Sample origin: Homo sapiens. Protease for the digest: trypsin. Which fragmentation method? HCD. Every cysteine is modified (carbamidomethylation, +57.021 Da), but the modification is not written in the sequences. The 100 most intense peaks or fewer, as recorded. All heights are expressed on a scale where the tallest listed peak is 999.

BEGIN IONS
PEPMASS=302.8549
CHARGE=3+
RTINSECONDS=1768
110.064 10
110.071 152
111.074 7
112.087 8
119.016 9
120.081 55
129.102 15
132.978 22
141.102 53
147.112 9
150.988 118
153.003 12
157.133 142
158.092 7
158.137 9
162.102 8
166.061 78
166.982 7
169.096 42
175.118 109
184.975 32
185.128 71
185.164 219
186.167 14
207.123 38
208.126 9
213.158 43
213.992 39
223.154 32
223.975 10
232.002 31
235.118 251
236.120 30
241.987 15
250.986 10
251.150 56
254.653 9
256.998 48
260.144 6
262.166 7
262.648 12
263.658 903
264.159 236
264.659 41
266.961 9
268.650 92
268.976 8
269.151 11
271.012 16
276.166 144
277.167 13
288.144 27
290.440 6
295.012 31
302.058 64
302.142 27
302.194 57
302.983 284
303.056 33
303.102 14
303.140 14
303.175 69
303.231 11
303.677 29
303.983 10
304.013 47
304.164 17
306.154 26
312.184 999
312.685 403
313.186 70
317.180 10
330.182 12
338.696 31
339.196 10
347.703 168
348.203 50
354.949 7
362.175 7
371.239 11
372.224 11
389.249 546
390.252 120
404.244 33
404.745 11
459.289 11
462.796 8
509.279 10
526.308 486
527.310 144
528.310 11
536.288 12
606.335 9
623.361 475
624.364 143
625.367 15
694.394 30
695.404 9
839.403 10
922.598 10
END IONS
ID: VLAPHLTR
Certainty: firm, 99%
Close rivals: none close
Chemical formula: C41H71N13O10
Precursor error: -2.0 ppm
Explained intensity: 81%
Source protein: 60 kDa heat shock protein, mitochondrial (HSPD1, P10809)
Measured neutral mass: 905.543 Da
Peak labels:
* 110.071 = imm(H)
* 111.074 = imm(H)+i
* 112.087 = imm(R-17)
* 141.102 = internal AP-28
* 157.133 = internal LA-28
* 158.092 = y1-17
* 158.137 = internal LA-28+i
* 169.096 = internal AP
* 175.118 = y1
* 185.128 = internal LA
* 185.164 = a2
* 186.167 = a2+i
* 207.123 = internal PH-28
* 208.126 = internal PH-28+i
* 213.158 = b2
* 223.154 = internal HL-28
* 235.118 = internal PH
* 236.120 = internal PH+i
* 251.150 = internal HL
* 254.653 = y4-18^2
* 263.658 = y4^2
* 264.159 = y4^2+i
* 264.659 = y4^2+2i
* 276.166 = y2
* 277.167 = y2+i
* 306.154 = internal APH
* 312.184 = y5^2
* 312.685 = y5^2+i
* 313.186 = y5^2+2i
* 338.696 = y6-18^2
* 339.196 = y6-18^2+i
* 347.703 = y6^2
* 348.203 = internal PHL
* 371.239 = y3-18
* 372.224 = y3-17
* 389.249 = y3
* 390.252 = y3+i
* 404.244 = y7^2
* 404.745 = y7^2+i
* 509.279 = y4-17
* 526.308 = y4
* 527.310 = y4+i
* 528.310 = y4+2i
* 606.335 = y5-17
* 623.361 = y5
* 624.364 = y5+i
* 625.367 = y5+2i
* 694.394 = y6
* 695.404 = y6+i